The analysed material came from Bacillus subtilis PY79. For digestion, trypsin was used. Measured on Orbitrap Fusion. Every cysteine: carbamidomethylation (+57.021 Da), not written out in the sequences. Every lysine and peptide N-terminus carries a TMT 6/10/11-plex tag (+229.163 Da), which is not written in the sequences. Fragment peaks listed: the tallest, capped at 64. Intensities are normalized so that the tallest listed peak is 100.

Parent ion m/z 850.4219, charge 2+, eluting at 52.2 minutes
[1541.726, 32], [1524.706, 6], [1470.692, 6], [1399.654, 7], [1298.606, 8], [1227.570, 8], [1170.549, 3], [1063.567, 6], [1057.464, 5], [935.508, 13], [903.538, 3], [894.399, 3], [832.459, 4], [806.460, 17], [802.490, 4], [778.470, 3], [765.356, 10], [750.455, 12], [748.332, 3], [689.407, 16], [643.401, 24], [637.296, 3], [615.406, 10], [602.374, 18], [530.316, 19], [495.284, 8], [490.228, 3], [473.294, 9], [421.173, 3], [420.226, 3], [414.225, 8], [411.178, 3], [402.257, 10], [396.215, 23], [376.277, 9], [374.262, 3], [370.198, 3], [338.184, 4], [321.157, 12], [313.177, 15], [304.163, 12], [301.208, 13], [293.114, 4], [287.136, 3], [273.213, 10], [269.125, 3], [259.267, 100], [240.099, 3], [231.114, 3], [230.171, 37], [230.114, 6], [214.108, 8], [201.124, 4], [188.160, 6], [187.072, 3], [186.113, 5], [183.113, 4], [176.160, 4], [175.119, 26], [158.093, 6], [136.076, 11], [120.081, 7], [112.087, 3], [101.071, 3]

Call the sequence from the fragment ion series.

A precursor at m/z 850.4219 with charge 2+ means a neutral mass of 1698.829 Da.

The y ions, taken from the C-terminus, build up from water plus a proton (19.018):
y1 175.119: +156.101 = R
y2 304.163: +129.044 = E
y? 490.228: +186.065 = a gap consistent with W, or A + D, or E + G
y? 637.296: +147.068 = F
y? 765.356: +128.060 = Q
y? 894.399: +129.043 = E
y? 1057.464: +163.065 = Y
y? 1170.549: +113.085 = L/I
y? 1227.570: +57.021 = G
y? 1298.606: +71.036 = A
y? 1399.654: +101.048 = T
The whole peptide (MH+) lies 300.18 above the last y ion, matching A with the terminal +229.16

Start at 1.007 (a proton) and follow the b series from the N-terminus:
b1 301.208: +300.201 = A with the terminal +229.16
b2 402.257: +101.049 = T
b3 473.294: +71.037 = A
b4 530.316: +57.022 = G
b5 643.401: +113.085 = L/I
b6 806.460: +163.059 = Y
b7 935.508: +129.048 = E
b8 1063.567: +128.059 = Q

Reading, N- to C-terminus: ATAGLYEQF<gap 186.065>ER (unresolved stretches are given as masses). Mass does not tell L from I, so L stands for either.

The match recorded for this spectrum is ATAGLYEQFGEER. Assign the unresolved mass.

GE accounts for the 186.065 gap (calc. 186.064).
The peptide's calculated mass is 1698.842 Da.

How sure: good
Peak identities: imm. Q 101.07, imm. R-NH3 112.09, imm. F 120.08, imm. Y 136.08, y1-NH3 158.09, y1 175.12, internal TAG 230.11, intact tag 230.17, a1 273.21, y2-NH3 287.14, b1 301.21, y2 304.16, a2 374.26, b2 402.26, internal YEQ 421.17, b3 473.29, y4 490.23, b4 530.32, a5 615.41, y5 637.30, b5 643.40, y6-NH3 748.33, y6 765.36, a6 778.47, b6 806.46, y7 894.40, b7 935.51, y8 1057.46, b8 1063.57, y9 1170.55, y10 1227.57, y11 1298.61, y12 1399.65